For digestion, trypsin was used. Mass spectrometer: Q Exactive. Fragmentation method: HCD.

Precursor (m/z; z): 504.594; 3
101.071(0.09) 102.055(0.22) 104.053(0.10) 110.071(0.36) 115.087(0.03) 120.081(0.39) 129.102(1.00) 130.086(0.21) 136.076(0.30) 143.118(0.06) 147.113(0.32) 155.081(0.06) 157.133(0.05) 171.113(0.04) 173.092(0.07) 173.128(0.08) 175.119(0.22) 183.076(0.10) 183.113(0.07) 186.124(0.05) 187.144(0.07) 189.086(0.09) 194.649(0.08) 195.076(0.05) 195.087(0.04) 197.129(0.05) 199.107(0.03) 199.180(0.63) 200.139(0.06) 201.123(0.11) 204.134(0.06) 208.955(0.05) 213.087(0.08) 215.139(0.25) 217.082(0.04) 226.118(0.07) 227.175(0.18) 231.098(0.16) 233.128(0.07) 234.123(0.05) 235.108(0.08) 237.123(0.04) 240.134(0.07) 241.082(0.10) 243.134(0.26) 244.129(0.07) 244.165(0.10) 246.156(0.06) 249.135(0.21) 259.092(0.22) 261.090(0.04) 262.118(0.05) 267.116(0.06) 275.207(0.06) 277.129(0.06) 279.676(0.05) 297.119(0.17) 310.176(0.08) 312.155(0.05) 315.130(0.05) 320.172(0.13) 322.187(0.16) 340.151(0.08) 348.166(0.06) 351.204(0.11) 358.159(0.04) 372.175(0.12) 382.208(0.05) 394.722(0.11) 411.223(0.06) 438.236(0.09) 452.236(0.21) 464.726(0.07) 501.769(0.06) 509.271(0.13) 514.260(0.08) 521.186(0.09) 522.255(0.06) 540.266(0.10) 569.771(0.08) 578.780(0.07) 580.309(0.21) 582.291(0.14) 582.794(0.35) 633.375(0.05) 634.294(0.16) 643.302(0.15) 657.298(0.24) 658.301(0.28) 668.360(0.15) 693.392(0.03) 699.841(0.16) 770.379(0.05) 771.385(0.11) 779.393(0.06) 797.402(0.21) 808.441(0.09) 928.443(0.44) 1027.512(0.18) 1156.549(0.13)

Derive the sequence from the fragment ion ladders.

Given a precursor m/z of 504.594 and a charge of 3+, the neutral mass equals 1510.760 Da.

y-ion ladder, read starting at the C-terminus, from H2O plus a proton (19.018):
y1 147.113: +128.095 = K
y2 310.176: +163.063 = Y
y3 411.223: +101.047 = T
y4 540.266: +129.043 = E
y5 668.360: +128.094 = K
y6 797.402: +129.042 = E
y7 928.443: +131.041 = M
y8 1027.512: +99.069 = V
y9 1156.549: +129.037 = E
MH+ exceeds the last y ion by 355.22, corresponding to a stretch that the mass alone does not identify

Together the steps give [gap 355.22]EVMEKETYK, with each open stretch written as its mass.

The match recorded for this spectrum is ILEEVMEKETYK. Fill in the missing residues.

355.22 = ILE (calculated 355.211)
Calculated mass 1510.759 Da; observed 1510.760 Da.

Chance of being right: 0.99
Peak labels:
  129.102 y1-H2O
  199.180 a2
  928.443 y7
  147.113 y1
  136.076 immonium Y
  102.055 immonium E
  797.402 y6
  130.086 y1-NH3
  1027.512 y8
  227.175 b2
  634.294 y10-H2O(2+)
  699.841 y11(2+)
  643.302 y10(2+)
  668.360 y5
  1156.549 y9
  372.175 int. LEE
  540.266 y4
  104.053 immonium M
  569.771 y9-H2O(2+)
  310.176 y2
  514.260 y8(2+)
  340.151 int. EEV-H2O
  578.780 y9(2+)
  464.726 y7(2+)
  411.223 y3
  779.393 y6-H2O
  522.255 y4-H2O
  358.159 int. EEV